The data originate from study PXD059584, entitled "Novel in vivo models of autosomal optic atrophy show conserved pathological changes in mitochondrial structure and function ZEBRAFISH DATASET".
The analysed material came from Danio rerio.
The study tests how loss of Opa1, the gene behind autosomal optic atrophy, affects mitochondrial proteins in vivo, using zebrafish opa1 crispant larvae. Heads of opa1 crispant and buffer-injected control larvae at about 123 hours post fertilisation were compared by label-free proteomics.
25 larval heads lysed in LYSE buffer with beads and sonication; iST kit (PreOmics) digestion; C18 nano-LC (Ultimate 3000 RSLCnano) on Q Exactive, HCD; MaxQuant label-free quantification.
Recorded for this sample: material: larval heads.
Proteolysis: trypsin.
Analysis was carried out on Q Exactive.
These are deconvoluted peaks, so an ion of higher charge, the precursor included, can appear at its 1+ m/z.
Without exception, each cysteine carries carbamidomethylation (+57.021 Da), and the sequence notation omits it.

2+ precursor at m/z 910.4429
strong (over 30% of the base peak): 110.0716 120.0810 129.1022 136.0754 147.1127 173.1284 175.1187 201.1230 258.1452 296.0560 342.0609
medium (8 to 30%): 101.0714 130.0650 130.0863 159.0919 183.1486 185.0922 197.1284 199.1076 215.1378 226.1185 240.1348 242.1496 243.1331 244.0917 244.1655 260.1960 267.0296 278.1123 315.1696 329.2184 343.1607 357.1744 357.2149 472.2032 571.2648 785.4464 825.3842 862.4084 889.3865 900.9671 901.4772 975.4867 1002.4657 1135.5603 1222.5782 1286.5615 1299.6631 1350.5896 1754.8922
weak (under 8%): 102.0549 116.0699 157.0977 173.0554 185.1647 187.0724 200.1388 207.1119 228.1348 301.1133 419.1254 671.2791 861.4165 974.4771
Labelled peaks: 136.0754 (Y immonium), 201.1230 (b2), 175.1187 (y1), 120.0810 (F immonium), 258.1452 (b3), 173.1284 (a2), 329.2184 (a4), 889.3865 (y7), 825.3842 (y7-CH4SO), 1350.5896 (y11), 357.2149 (b4), 240.1348 (b3-H2O), 1002.4657 (y8), 671.2791 (y5)
Peptide matches:
#1 TVGVLSNM[Oxidation]IAFYDM[Oxidation]AR (99%)
Mods: oxidation on M8 and oxidation on M14
Formula: C79H126N20O25S2
Theoretical neutral mass: 1818.8644 Da
Mass error: +3.7 ppm
Share of listed intensity explained: 33%
Bond coverage: 8 of 15
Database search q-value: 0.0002
Stretches of unproven order: T1-V2, S6-M8, A10-F11, Y12-A15